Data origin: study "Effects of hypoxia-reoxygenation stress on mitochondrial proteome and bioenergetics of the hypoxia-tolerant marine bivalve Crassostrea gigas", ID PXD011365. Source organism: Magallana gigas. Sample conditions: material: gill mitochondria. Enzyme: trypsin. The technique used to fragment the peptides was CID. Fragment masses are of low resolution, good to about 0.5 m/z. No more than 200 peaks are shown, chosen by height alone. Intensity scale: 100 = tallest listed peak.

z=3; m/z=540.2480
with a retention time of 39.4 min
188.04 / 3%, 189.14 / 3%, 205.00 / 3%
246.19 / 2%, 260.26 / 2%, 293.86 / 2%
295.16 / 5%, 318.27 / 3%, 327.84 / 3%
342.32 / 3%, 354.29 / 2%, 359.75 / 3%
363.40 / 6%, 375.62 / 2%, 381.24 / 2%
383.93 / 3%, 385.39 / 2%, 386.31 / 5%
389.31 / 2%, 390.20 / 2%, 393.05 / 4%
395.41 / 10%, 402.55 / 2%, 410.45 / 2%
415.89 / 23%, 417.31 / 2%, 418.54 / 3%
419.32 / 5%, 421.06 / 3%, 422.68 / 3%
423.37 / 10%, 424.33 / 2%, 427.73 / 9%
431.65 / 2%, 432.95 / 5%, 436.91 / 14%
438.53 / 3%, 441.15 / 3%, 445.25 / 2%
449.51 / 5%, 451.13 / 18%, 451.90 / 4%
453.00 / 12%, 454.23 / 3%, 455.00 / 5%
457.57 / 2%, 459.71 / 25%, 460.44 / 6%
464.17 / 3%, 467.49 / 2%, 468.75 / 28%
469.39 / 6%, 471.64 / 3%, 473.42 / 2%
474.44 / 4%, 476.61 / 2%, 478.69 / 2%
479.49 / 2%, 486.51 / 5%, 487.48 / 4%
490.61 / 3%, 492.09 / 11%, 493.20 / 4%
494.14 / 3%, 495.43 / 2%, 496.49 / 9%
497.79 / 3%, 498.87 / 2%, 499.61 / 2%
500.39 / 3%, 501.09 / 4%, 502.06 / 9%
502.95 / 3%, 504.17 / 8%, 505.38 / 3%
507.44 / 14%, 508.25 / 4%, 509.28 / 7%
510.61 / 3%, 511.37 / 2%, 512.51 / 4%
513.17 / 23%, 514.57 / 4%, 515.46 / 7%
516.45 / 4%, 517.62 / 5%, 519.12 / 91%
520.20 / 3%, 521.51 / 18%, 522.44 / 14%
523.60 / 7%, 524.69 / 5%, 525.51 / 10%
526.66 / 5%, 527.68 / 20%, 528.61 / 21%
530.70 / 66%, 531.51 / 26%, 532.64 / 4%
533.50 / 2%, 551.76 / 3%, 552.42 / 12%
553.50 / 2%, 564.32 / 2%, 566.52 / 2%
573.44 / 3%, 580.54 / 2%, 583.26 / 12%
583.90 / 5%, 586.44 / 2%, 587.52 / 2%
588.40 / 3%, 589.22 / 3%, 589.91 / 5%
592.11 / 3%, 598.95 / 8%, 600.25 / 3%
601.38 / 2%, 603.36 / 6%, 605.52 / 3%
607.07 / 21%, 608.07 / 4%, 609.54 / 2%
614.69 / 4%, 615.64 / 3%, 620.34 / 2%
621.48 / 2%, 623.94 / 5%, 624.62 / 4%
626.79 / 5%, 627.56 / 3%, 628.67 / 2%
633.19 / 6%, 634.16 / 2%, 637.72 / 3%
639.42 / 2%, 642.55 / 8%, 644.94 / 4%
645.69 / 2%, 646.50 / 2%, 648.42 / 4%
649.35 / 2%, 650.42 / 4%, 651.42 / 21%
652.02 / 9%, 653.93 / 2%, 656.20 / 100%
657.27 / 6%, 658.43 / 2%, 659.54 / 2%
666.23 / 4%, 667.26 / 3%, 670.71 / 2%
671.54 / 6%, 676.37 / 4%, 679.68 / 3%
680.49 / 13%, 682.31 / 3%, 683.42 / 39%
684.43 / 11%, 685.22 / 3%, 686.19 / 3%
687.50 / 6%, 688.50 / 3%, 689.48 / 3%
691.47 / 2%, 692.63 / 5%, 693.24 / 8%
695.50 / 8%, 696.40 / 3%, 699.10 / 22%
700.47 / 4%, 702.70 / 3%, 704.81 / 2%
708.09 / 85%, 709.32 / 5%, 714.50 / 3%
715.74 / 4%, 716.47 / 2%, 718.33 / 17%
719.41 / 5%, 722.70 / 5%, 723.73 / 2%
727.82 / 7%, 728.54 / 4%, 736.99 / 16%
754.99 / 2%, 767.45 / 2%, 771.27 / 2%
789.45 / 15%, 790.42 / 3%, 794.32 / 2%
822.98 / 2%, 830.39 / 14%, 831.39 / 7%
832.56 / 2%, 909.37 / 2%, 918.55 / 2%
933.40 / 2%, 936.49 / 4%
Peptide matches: {"GM(ox)LREDAM(ox)MEYLK": 0.98}
Formula: C67H111N17O23S3 | Calculated mass: 1617.7201 Da | Precursor mass error: +1.3 ppm | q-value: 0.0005
Matched peaks: 260.26 y2+, 395.41 b7++, 415.89 y6++, 423.37 y3+, 424.33 y3+ 13C, 451.13 y7++, 459.71 b8-H2O++, 468.75 b8++, 521.51 y12+++, 552.42 y4+, 553.50 y4+ 13C, 598.95 b10++, 603.36 b5+, 651.42 y10++, 680.49 b11++, 683.42 y5+, 684.43 y5+ 13C, 708.09 y11++, 718.33 b6+, 719.41 b6+ 13C, 736.99 b12++, 789.45 b7+, 790.42 b7+ 13C, 830.39 y6+, 831.39 y6+ 13C